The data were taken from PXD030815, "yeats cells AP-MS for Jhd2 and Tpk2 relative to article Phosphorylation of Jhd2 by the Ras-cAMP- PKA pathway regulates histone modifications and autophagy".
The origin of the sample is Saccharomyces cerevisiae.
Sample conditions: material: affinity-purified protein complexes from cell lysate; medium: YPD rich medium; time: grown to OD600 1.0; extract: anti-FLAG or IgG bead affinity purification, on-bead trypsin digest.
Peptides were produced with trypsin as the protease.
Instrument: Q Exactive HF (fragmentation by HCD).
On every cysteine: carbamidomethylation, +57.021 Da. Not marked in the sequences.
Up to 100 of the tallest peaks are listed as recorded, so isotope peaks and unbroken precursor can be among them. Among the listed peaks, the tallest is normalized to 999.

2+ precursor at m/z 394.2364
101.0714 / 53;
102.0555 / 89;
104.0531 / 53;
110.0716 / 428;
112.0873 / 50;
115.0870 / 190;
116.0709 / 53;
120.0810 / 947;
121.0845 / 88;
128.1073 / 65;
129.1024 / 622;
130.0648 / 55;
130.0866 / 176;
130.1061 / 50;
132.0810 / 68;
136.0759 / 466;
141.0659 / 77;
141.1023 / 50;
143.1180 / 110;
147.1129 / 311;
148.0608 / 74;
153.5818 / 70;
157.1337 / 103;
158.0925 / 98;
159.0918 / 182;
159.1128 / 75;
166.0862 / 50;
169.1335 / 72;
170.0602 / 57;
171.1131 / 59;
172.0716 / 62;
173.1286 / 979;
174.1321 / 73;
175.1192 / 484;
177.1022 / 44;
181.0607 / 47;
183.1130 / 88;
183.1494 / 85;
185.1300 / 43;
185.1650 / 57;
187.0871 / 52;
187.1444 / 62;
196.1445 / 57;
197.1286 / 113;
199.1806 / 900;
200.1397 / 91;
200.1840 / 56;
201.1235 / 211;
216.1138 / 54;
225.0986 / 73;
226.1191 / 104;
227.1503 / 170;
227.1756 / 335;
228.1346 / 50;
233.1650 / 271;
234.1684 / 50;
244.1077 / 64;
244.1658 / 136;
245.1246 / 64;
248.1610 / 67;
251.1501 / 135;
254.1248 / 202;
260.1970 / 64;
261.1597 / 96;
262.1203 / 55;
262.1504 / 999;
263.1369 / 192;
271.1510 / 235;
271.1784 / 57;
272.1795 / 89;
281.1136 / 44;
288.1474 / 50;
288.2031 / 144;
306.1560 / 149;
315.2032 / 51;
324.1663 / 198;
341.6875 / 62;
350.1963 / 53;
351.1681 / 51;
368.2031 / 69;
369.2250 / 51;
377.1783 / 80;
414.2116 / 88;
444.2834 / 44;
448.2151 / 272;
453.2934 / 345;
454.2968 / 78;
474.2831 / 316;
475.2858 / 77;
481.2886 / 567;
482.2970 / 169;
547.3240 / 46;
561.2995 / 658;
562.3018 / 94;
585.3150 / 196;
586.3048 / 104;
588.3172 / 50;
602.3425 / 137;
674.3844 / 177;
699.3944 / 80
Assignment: LLIADSR (confidence 99%)
Mods: none
Molecular formula: C34H62N10O11
Monoisotopic mass: 786.4600 Da
Precursor mass error: -2.2 ppm
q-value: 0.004
Order not fixed by the main ion series: none
Fragment matches: immonium R-NH3 = 112.0873 | y1-NH3 = 158.0925 | y1 = 175.1192 | a2 = 199.1806 | a2 M+1 = 200.1840 | b2 = 227.1756 | y2-NH3 = 245.1246 | y2 = 262.1504 | y3 = 377.1783 | y4 = 448.2151 | y5 = 561.2995 | y5 M+1 = 562.3018 | y6 = 674.3844